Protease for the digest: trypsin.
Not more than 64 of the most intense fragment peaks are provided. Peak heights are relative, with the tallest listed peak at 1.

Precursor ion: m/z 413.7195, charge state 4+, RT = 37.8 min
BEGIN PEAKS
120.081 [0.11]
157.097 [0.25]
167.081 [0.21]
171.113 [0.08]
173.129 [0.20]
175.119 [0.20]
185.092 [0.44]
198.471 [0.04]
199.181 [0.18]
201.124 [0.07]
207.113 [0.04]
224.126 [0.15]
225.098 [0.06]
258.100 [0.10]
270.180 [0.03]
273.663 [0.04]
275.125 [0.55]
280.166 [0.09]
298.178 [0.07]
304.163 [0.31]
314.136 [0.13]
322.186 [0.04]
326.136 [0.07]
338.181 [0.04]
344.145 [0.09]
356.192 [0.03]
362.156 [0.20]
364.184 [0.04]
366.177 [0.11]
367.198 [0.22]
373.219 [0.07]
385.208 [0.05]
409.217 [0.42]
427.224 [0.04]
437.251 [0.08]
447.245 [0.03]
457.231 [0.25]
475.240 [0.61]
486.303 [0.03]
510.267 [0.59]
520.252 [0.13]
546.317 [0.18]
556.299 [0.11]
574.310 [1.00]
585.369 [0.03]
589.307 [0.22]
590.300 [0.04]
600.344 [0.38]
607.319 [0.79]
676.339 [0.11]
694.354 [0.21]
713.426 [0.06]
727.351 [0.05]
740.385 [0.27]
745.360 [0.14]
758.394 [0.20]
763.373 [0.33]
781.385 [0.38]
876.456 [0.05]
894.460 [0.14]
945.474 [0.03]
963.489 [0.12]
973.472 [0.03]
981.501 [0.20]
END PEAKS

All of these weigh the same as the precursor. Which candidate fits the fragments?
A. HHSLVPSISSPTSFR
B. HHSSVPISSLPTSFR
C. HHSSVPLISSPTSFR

A, sequence HHSLVPSISSPTSFR. Matched b and y ions per candidate: 16 for A, 11 for B and 13 for C.

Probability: 99%
Interpreted peaks: 175.119 (y1) | 322.186 (y2) | 409.217 (y3) | 510.267 (y4) | 607.319 (y5) | 304.163 (y5^2) | 694.354 (y6) | 781.385 (y7) | 894.460 (y8) | 981.501 (y9) | 589.307 (y11^2) | 275.125 (b2) | 362.156 (b3) | 475.240 (b4) | 574.310 (b5) | 758.394 (b7) | 590.300 (y5-17) | 676.339 (y6-18) | 763.373 (y7-18) | 876.456 (y8-18) | 963.489 (y9-18) | 344.145 (b3-18) | 457.231 (b4-18) | 556.299 (b5-18) | 740.385 (b7-18) | 447.245 (a4) | 546.317 (a5) | 157.097 (PS-28 internal) | 167.081 (PS-18 internal) | 173.129 (SL-28 internal) | 185.092 (PS internal) | 201.124 (SL internal) | 225.098 (HS internal) | 280.166 (PSI-18 internal) | 298.178 (PSI internal) | 338.181 (HSL internal) | 385.208 (PSIS internal) | 437.251 (HSLV internal) | 120.081 (imm(F))